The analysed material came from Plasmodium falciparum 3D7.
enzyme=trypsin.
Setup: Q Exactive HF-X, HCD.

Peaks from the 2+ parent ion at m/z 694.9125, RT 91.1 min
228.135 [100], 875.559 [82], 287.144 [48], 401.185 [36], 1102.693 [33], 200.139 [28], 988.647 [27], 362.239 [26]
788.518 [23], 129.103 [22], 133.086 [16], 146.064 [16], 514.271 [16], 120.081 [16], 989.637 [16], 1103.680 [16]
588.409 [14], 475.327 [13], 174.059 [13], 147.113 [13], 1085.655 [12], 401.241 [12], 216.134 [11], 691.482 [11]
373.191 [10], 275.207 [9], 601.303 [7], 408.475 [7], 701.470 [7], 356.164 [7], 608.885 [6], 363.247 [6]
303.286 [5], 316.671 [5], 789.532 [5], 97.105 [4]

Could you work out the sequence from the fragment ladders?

The precursor at m/z 694.9125, charge 2+, has a neutral mass of 1387.810 Da.

y ions: C-terminus first, starting mass water plus a proton (19.018):
y1 147.113: +128.095 = K
y2 275.207: +128.094 = K
y3 362.239: +87.032 = S
y4 475.327: +113.088 = L/I
y5 588.409: +113.082 = L/I
y7 788.518: +200.109 = tentatively L/I + S, or T + V, order unknown
y8 875.559: +87.041 = S
y9 988.647: +113.088 = L/I
y10 1102.693: +114.046 = N
Last y -> MH+ (whole peptide): 286.12 = a gap that this step does not resolve

The b ions, taken from the N-terminus, build up from a proton (1.007):
b1 174.059: +173.052 = M with the terminal +42.01
b2 287.144: +113.085 = L/I
b3 401.185: +114.041 = N
b4 514.271: +113.086 = L/I
b5 601.303: +87.032 = S

Result: (ac)-MLNLS{200.109}LLSKK, incomplete where a mass is shown. Mass does not tell L from I, so L stands for either.

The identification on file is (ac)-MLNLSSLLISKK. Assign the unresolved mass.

200.109 = SL (calculated 200.116)
The peptide's calculated mass is 1387.811 Da.

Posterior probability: 0.99
Interpreted peaks:
ion	m/z
y1-H2O	129.10
a1	146.06
y1	147.11
b1	174.06
LN-CO internal	200.14
SK internal	216.13
LN internal	228.14
y2	275.21
b2	287.14
y3	362.24
a3	373.19
b3	401.19
LSSL internal	401.24
y4	475.33
b4	514.27
y5	588.41
b5	601.30
y7	788.52
y8	875.56
y9	988.65
y10-NH3	1085.66
y10	1102.69